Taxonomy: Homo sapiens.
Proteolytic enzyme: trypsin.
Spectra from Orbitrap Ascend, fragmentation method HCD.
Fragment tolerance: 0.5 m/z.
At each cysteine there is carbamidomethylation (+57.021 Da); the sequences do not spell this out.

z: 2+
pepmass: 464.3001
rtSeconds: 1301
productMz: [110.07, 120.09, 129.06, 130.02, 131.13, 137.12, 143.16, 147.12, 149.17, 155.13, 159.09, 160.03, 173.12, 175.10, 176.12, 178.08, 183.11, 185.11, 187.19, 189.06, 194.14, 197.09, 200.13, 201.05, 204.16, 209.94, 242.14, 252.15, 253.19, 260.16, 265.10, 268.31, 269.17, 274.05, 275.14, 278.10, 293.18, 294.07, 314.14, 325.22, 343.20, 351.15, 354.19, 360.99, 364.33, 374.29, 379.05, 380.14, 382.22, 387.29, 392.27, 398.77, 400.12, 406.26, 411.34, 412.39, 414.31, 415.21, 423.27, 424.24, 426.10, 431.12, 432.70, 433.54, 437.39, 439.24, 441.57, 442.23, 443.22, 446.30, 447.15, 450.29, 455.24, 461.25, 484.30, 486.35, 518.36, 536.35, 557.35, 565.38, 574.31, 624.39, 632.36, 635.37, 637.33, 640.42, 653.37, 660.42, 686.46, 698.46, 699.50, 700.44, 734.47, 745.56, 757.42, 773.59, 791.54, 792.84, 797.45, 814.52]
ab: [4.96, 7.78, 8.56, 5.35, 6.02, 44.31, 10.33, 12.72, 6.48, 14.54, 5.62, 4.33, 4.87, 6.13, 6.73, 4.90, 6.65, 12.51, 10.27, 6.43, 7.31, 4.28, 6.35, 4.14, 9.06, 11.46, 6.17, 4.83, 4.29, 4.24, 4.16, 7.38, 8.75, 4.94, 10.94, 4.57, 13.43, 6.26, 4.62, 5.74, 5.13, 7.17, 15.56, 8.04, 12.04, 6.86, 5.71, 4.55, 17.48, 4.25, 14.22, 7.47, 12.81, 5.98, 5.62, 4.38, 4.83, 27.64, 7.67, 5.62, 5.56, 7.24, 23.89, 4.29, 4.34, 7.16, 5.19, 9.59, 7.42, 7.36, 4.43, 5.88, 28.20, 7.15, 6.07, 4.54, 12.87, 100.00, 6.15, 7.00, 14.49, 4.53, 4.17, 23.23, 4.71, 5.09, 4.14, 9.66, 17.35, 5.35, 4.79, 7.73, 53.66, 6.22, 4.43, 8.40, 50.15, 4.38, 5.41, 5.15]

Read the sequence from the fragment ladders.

Taking the precursor at m/z 464.3001 with its charge of 2+, we get a neutral mass of 926.586 Da.

y fragments, read from the C-terminus, starting with one water and one proton (19.018):
y? 155.13: +136.11 = unidentified residues
y? 268.31: +113.18 = L/I
y? 325.22: +56.91 = G
y? 382.22: +57.00 = G
y? 439.24: +57.02 = G
y? 536.35: +97.11 = P
y? 635.37: +99.02 = V
y? 734.47: +99.10 = V
y? 791.54: +57.07 = G
From the last y ion to the whole peptide (MH+): 136.05 = unidentified residues

b-ion series, N-terminus onward, starting at 1.007 (a proton):
b? 194.14: +193.13 = unidentified residues
b? 293.18: +99.04 = V
b? 392.27: +99.09 = V
b? 660.42: +268.15 = a gap consistent with H + M
b? 773.59: +113.17 = L/I
The last b ion falls 135.99 short of MH+ minus water, which corresponds to unidentified residues

Result: [136.05 Da]GVVPGGGL[136.11 Da], incomplete where a mass is shown. L stands for leucine or isoleucine, which have the same mass.

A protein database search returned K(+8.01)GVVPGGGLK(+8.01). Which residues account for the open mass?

K(+8.01) weighs 136.109, for the gap of 136.05.
K(+8.01) weighs 136.109, for the gap of 136.11.
The whole peptide comes to 926.588 Da, against 926.586 measured.

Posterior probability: 0.99
Identified fragments: 137.12 = y1-H2O | 155.13 = y1 | 176.12 = b2-H2O | 194.14 = b2 | 268.31 = y2 | 275.14 = b3-H2O | 293.18 = b3 | 325.22 = y3 | 364.33 = a4 or y4-H2O | 374.29 = b4-H2O | 382.22 = y4 | 392.27 = b4 | 439.24 = y5 | 455.24 = prec-H2O++ | 518.36 = a6 or y6-H2O | 536.35 = y6 | 635.37 = y7 | 660.42 = b8 | 734.47 = y8 | 773.59 = b9 | 791.54 = y9